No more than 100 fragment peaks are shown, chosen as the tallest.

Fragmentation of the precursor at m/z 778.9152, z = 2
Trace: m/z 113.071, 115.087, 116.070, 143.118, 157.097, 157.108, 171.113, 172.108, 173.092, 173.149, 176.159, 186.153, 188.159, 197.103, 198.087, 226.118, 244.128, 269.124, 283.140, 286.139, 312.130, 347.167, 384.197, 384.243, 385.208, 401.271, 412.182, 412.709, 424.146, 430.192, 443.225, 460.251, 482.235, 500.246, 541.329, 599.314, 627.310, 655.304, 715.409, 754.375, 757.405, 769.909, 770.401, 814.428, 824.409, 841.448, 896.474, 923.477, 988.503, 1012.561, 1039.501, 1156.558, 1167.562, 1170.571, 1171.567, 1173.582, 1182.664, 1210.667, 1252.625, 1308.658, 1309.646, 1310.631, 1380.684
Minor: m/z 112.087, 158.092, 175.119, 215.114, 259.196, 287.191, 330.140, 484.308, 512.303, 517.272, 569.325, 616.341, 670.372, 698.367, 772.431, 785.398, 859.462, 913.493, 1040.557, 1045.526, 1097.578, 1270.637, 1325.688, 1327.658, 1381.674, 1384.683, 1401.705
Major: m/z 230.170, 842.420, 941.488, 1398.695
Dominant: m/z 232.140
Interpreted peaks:
175.12 y1 +R
232.14 y2 +G
347.17 y3 +D
460.25 y4 +L
517.27 y5 +G
616.34 y6 +V
715.41 y7 +V
772.43 y8 +G
859.46 y9 +S
988.50 y10 +E
1045.53 y11 +G
1173.58 y12 +Q
1270.64 y13 +P
287.19 b1 +[TMT6plex]-G
384.24 b2 +P
512.30 b3 +Q
569.33 b4 +G
698.37 b5 +E
785.40 b6 +S
842.42 b7 +G
941.49 b8 +V
1040.56 b9 +V
1097.58 b10 +G
1210.67 b11 +L
1325.69 b12 +D
157.11 y1-H2O
158.09 y1-NH3
215.11 y2-NH3
330.14 y3-NH3
443.23 y4-NH3
500.25 y5-NH3
599.31 y6-NH3
841.45 y9-H2O
1156.56 y12-NH3
1252.63 y13-H2O
627.31 y13-NH3^2
824.41 b7-H2O
923.48 b8-H2O
1308.66 b12-NH3
259.20 a1
484.31 a3
541.33 a4
670.37 a5
757.41 a6
814.43 a7
913.49 a8
1012.56 a9
1182.66 a11
769.91 precursor-H2O^2
770.40 precursor-NH3^2
143.12 int GL-CO
157.10 int GV
171.11 int GL
226.12 int PQ
244.13 int SGV
283.14 int PQG
286.14 int GLD
385.21 int VGLD
412.18 int PQGE
112.09 imm R-NH3
230.17 cleaved tag
Possible peptides:
* [TMT6plex]-GPQGESGVVGLDGR, 99%
Modifications: a TMT 6/10/11-plex tag on the N-terminus
Elemental formula: C62[13C]4H110N19[15N]O23
Mass error: +0.1 ppm
Backbone bonds with an ion: 13 of 13
Protein match: Viking, isoform A (vkg, Q9VMV5)
Location: 1130-1143
Neutral mass: 1555.816 Da
Order not shown by the fragments: none

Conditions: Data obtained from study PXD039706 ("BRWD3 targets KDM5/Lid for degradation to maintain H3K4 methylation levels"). Species of origin: Drosophila melanogaster. Recorded for this sample: material: embryos; time: 18-24 h after egg laying; extract: anti-HA immunoprecipitation; mixed conditions: BRWD3-HA IP and Oregon-R control IP, 3 replicates each. Protein digestion was performed with trypsin. The measurements used Orbitrap Fusion as the mass spectrometer and HCD for fragmentation.